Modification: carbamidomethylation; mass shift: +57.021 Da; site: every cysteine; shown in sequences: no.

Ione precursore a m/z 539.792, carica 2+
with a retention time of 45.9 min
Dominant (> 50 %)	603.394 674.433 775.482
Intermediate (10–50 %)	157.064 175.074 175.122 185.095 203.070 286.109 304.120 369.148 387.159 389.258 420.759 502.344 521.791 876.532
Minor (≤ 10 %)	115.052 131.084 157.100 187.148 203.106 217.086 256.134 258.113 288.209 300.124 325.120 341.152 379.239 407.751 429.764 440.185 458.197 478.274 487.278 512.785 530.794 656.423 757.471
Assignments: 674.433 = y7; 775.482 = y8; 876.532 = y9; 203.070 = b2; 304.120 = b3; 656.423 = y7-H2O; 757.471 = y8-H2O; 379.239 = y8-H2O++; 429.764 = y9-H2O++; 286.109 = b3-H2O; 387.159 = b4-H2O; 175.074 = a2; 530.794 = precursor-H2O++; 185.095 = TT-H2O internal; 203.106 = TT internal
Best candidate: DSTTLGKAGTK
How sure: 0.90
Chemical formula: C44H79N13O18 | Calculated monoisotopic mass: 1077.5666 Da | Explained intensity: 50% | Cleavages seen: 3 of 10 | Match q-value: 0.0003 | Protein match: Transcription factor Sp7 (SP7, Q8TDD2) | Residues the ladder does not order: D1-S2, L5-K11

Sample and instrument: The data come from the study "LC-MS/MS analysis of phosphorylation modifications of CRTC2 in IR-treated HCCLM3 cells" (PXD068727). The sample is from Homo sapiens. Experimental condition: strain: HCCLM3; material: cells; treatment: ionizing irradiation; extract: CRTC2 pull-down, tryptic digest. Proteins were proteolysed with trypsin. The mass spectrometer used was Orbitrap Eclipse, with HCD as the fragmentation method.